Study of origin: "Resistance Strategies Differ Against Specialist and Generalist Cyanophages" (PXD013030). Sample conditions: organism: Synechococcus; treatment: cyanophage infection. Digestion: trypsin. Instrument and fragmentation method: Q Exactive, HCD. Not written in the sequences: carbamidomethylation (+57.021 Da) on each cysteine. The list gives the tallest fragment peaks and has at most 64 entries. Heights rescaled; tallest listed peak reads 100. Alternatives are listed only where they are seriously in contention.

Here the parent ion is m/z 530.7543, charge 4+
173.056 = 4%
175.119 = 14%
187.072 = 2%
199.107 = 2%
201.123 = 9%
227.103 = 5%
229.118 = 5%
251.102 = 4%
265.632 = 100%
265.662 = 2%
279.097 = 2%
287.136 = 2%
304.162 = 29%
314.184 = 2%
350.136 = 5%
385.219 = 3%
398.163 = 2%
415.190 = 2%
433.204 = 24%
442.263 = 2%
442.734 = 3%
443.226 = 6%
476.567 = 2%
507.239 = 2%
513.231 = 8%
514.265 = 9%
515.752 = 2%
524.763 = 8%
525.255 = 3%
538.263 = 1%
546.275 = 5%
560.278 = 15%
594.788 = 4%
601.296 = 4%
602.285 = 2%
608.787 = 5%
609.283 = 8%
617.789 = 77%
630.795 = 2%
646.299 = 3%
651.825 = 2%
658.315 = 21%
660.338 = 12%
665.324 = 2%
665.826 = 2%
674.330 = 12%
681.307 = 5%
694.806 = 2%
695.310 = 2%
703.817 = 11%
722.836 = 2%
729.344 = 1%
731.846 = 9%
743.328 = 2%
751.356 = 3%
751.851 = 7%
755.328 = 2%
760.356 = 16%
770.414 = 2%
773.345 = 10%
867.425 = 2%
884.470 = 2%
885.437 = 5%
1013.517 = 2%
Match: KGQAEKQDYADIDGAPEER
Estimated confidence: confident
Modified residues: none; Precursor mass error: +3.0 ppm; Matched intensity: 84%; Cleavages seen: 15 of 18; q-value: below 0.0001; Observed mass: 2118.988 Da; Residues the ladder does not order: K1-Q3, K6-Q7
Assignments: 173.056 = int(DG) | 175.119 = y1+ | 187.072 = int(AD) | 199.107 = int(PE-CO) | 201.123 = int(DI-CO) | 227.103 = int(PE) | 229.118 = int(DI) | 251.102 = int(DY-CO) | 265.632 = y4++ | 279.097 = int(DY) | 287.136 = y2-NH3+ | 304.162 = y2+ | 314.184 = b3+ | 350.136 = int(DYA) | 385.219 = b4+ | 415.190 = y3-H2O+ | 433.204 = y3+ | 443.226 = b8++ | 507.239 = b14+++ | 513.231 = y4-NH3+ | 514.265 = b5+ | 515.752 = b9-H2O++ | 524.763 = b9++ | 560.278 = b10++ | 601.296 = y5+ | 608.787 = b11-H2O++ | 617.789 = b11++ | 658.315 = y6+ | 665.324 = b12-H2O++ | 665.826 = b12-NH3++ | 674.330 = b12++ | 722.836 = b13-H2O++ | 731.846 = b13++ | 751.356 = b14-H2O++ | 755.328 = y7-H2O+ | 760.356 = b14++ | 770.414 = b7+ | 773.345 = y7+ | 867.425 = b8-H2O+ | 885.437 = b8+